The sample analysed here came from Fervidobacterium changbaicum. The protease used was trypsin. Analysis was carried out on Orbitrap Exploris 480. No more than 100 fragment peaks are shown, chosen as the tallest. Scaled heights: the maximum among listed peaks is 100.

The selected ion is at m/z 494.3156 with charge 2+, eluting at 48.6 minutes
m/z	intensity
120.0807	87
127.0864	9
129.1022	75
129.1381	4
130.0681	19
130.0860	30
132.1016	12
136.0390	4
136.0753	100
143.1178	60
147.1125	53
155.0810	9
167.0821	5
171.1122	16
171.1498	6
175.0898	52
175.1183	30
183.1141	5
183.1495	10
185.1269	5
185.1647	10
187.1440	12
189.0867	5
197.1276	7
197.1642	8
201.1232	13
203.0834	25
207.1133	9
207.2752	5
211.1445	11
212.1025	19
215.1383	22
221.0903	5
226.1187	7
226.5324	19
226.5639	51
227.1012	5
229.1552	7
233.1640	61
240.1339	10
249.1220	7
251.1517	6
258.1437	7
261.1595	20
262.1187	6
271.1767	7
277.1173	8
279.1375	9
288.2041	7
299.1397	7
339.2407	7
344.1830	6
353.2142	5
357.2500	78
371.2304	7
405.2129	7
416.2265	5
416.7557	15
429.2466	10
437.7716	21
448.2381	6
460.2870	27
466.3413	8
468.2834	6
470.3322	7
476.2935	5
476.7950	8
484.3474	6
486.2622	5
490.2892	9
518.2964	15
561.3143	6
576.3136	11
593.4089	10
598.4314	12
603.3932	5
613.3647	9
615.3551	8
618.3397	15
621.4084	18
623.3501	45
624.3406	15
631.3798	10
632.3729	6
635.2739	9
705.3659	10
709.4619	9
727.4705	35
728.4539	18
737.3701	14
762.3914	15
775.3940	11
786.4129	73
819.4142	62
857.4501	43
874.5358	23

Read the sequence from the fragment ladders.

Precursor m/z = 494.3156, charge = 2+, neutral mass = 986.617 Da.

y ions: C-terminus first, starting mass water plus a proton (19.018):
y1 147.1125: +128.0947 = K
y3 357.2500: +210.1375 = tentatively L/I + P, order unknown
y4 470.3322: +113.0822 = L/I
y5 598.4314: +128.0992 = K
y6 727.4705: +129.0391 = E
y7 874.5358: +147.0653 = F
Mass difference, last y ion to MH+: 113.09 = L/I

b series, read from the N-terminus, starting from a proton (1.007):
b2 261.1595: +260.1522 = tentatively F + L/I, order unknown
b4 518.2964: +257.1369 = tentatively E + K, or R + T, order unknown
b5 631.3798: +113.0834 = L/I
From the last b ion to the whole peptide (MH+, less water): 338.23 = an unresolved gap

These steps get as far as LFEKL[gap 210.1375]K, leaving the gaps open. Any L could be I.

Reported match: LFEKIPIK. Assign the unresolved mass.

PI weighs 210.137, for the gap of 210.1375.
Total: 986.616 Da calculated, 986.617 Da from the precursor.

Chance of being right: 99%
Fragment ions: immonium F (120.0807), y(1)-H2O (129.1022), y(1)-NH3 (130.0860), y(1) (147.1125), a(2) (233.1640), b(2) (261.1595), y(3)-H2O (339.2407), y(3) (357.2500), internal EKI (371.2304), internal FEK (405.2129), y(7)++ (437.7716), internal EKIP (468.2834), y(4) (470.3322), b(4) (518.2964), y(5) (598.4314), b(5)-H2O (613.3647), b(5) (631.3798), y(6)-H2O (709.4619), y(6) (727.4705), y(7) (874.5358)